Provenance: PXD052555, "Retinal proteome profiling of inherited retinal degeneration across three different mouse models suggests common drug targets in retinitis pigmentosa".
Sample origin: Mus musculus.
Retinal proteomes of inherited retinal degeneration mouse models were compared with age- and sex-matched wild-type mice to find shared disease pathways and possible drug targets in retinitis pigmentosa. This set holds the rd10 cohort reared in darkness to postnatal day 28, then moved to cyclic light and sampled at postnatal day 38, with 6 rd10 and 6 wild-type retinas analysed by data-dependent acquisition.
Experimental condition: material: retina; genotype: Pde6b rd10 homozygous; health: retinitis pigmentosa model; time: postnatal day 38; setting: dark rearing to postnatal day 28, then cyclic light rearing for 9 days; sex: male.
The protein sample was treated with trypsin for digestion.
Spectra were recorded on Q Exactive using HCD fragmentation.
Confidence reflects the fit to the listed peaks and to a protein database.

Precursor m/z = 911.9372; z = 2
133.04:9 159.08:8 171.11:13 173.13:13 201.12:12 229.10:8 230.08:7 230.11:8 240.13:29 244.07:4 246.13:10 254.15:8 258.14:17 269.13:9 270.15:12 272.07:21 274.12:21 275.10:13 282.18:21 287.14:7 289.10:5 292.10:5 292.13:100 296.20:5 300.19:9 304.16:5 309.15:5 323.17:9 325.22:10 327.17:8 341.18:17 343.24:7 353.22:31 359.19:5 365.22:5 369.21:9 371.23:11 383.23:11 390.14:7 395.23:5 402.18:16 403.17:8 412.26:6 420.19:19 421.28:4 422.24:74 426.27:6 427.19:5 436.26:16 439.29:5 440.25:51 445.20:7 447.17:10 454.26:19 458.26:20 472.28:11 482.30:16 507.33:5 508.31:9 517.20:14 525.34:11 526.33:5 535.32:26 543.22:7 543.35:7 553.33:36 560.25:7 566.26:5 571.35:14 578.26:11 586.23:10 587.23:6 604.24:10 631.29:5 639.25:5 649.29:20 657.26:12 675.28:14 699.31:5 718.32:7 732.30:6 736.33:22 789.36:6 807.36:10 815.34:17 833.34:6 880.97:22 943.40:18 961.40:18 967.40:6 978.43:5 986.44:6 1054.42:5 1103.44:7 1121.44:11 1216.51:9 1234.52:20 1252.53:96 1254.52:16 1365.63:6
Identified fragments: y2 (292.13), y3 (420.19), y5 (578.26), y6 (649.29), y7 (736.33), y8 (807.36), y9 (967.40), y10 (1054.42), y12 (1252.53), b2 (171.11), b3 (258.14), b4 (371.23), b5 (458.26), b6 (571.35), y2-H2O (274.12), y3-H2O (402.18), y5-H2O (560.25), y6-H2O (631.29), y7-H2O (718.32), y8-H2O (789.36), y12-H2O (1234.52), b3-H2O (240.13), b4-H2O (353.22), b5-H2O (440.25), b6-H2O (553.33), a4 (343.24), a6 (543.35), int(AS) (159.08), int(SI-CO) (173.13), int(SI) (201.12), int(TQ) (230.11), int(GTQ-H2O) (269.13), int(GTQ) (287.14), int(QC(cam)) (289.10), int(ASIS) (359.19), int(TQC(cam)) (390.14), int(GTQC(cam)) (447.17), int(PTSC(cam)A) (517.20), int(PTSC(cam)AS) (604.24), immonium C(cam) (133.04)
Call: VASISLPTSC(cam)ASAGTQC(cam)L
Estimated confidence: 0.99
Chemical formula: C74H127N21O28S2 | Calculated mass: 1821.8601 Da | Error: -0.1 ppm | Explained intensity: 53% | Bonds covered: 13 of 17 | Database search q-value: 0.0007 | Source protein: Serine protease 1 (PRSS1, P00760) | Observed mass: 1821.860 Da | Peptide ends: one end was not made by the enzyme | Order not fixed by the main ion series: V1-A2, P7-T8, G14-T15, C17-L18